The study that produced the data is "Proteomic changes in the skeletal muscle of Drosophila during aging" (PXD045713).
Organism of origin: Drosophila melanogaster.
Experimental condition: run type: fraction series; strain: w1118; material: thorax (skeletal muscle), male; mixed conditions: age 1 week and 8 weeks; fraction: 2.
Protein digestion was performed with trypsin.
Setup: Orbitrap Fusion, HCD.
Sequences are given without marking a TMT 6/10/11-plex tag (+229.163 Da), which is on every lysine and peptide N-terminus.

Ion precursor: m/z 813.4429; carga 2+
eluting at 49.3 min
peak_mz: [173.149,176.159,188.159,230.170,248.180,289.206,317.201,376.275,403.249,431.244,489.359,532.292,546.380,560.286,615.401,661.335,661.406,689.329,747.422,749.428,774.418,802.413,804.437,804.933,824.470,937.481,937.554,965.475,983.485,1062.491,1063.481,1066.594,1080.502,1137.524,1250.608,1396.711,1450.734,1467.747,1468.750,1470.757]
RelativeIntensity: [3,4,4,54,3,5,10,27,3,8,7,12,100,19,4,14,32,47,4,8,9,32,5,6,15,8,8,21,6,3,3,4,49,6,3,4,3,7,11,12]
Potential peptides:
  SNEELYDGLK (prob. 99%)
Mass error: -0.1 ppm
Explained intensity: 88%
Backbone bonds with an ion: 9 of 9
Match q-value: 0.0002
Protein: GCS light chain (Gclm, Q9VCW6)
Protein positions: 29-38
Fragment annotation: 230.17: whole tag, 289.21: a1, 317.20: b1, 376.28: y1, 403.25: a2, 431.24: b2, 489.36: y2, 532.29: a3, 546.38: y3, 560.29: b3, 661.34: a4, 661.41: y4, 689.33: b4, 774.42: a5, 802.41: b5, 804.44: parent-H2O²⁺, 804.93: parent-NH3²⁺, 824.47: y5, 937.48: a6, 937.55: y6, 965.48: b6, 1062.49: b7-H2O, 1063.48: b7-NH3, 1066.59: y7, 1080.50: b7, 1137.52: b8, 1250.61: b9